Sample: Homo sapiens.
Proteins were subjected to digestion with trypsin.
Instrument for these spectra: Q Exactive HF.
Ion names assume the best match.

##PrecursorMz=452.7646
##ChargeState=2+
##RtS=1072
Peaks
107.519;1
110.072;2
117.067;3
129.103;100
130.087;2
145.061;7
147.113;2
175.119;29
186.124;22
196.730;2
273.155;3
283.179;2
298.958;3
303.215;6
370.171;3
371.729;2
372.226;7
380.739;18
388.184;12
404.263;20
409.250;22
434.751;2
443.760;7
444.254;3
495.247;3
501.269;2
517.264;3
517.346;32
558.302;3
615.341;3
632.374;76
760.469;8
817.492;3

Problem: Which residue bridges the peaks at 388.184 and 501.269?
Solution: Subtraction gives 113.085, which matches the residue mass of leucine or isoleucine (L/I) (113.084).

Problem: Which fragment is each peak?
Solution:
- 175.119: y1 +R
- 303.215: y2 +K
- 404.263: y3 +T
- 517.346: y4 +L
- 632.374: y5 +D
- 760.469: y6 +K
- 380.739: y6++
- 817.492: y7 +G
- 409.250: y7++
- 145.061: b2 +SG
- 273.155: b3 +K
- 388.184: b4 +D
- 501.269: b5 +L
- 615.341: y5-NH3
- 371.729: y6-H2O++
- 372.226: y6-NH3++
- 370.171: b4-H2O
- 117.067: a2
- 443.760: prec-H2O++
- 444.254: prec-NH3++
- 186.124: GK internal

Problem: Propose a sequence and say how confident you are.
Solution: SGKDLTKR
Match confidence: 99%